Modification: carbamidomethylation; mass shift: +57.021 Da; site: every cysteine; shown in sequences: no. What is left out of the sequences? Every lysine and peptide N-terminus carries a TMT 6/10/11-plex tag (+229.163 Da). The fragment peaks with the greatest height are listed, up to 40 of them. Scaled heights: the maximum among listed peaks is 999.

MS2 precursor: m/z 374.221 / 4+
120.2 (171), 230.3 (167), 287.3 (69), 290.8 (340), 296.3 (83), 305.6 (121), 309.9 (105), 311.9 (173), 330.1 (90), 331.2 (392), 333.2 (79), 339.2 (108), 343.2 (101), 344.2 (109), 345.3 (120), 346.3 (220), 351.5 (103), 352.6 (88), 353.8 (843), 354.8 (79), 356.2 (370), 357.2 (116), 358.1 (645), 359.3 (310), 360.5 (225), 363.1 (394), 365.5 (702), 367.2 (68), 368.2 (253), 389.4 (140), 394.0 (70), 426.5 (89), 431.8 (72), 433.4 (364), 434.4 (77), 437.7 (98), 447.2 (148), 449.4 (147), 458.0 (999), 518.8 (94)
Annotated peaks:
120.2: immonium F
290.8: y3^2
331.2: a1
389.4: b4^2
433.4: y2
434.4: y2 M+1
437.7: y5^2
458.0: b5^2
518.8: y6^2
Plausible peptides:
* EVYRHFGK (confidence 95%)
Formula: C64[13C]8H110N16[15N]2O16; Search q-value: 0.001; Protein match: Large ribosomal subunit protein eL18 (RPL18, Q07020); Residues: 147-154; Measured neutral mass: 1492.855 Da; Order not shown by the fragments: E1-V2, G7-K8

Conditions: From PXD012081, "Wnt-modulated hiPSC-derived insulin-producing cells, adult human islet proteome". The sample material stems from Homo sapiens. The sample: run type: fraction series; material: hiPSC-derived pancreatic endocrine cells and adult pancreatic islets (mixed in TMT pool); extract: basic pH reversed-phase peptide fraction. Digestion protease: trypsin. The peptide ions were fragmented by CID; the mass spectrometer was Orbitrap Fusion. Expect fragment mass errors of up to 0.5 m/z.